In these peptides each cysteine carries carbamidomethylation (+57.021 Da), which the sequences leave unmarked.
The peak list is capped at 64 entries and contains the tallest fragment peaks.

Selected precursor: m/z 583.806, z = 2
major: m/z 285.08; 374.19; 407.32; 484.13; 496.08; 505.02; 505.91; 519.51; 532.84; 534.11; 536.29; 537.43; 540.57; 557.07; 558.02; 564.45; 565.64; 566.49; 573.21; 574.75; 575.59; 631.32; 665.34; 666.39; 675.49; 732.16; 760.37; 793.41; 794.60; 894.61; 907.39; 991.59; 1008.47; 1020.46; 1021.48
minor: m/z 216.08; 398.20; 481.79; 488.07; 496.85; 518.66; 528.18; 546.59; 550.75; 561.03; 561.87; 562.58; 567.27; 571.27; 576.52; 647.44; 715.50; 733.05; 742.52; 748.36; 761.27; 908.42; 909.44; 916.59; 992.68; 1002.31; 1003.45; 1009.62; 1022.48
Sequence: SANTKEEFIK (0.99)
Elemental formula: C51H83N13O18; Calculated monoisotopic mass: 1165.5979 Da; Matched intensity: 48%; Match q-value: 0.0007; Protein match: Uncharacterized protein (LEL_09972, A0A168BIB5); Stretches of unproven order: none
Fragment ions: 505.02 -> y_8(2+); 574.75 -> precursor-18(2+); 1020.46 -> b_9; 665.34 -> y_5; 793.41 -> y_6; 907.39 -> b_8; 760.37 -> b_7; 536.29 -> y_4; 794.60 -> y_6+i; 1021.48 -> b_9+i; 407.32 -> y_3; 894.61 -> y_7; 631.32 -> b_6; 666.39 -> y_5+i; 1008.47 -> y_8; 540.57 -> y_9(2+); 374.19 -> b_4; 1009.62 -> y_8+i; 908.42 -> b_8+i; 647.44 -> y_5-18; 761.27 -> b_7+i

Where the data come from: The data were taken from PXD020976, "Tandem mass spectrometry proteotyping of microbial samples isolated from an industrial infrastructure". The proteins were cleaved with trypsin. Data were collected on LTQ Orbitrap. The fragment scans are low resolution (about ±0.5 m/z).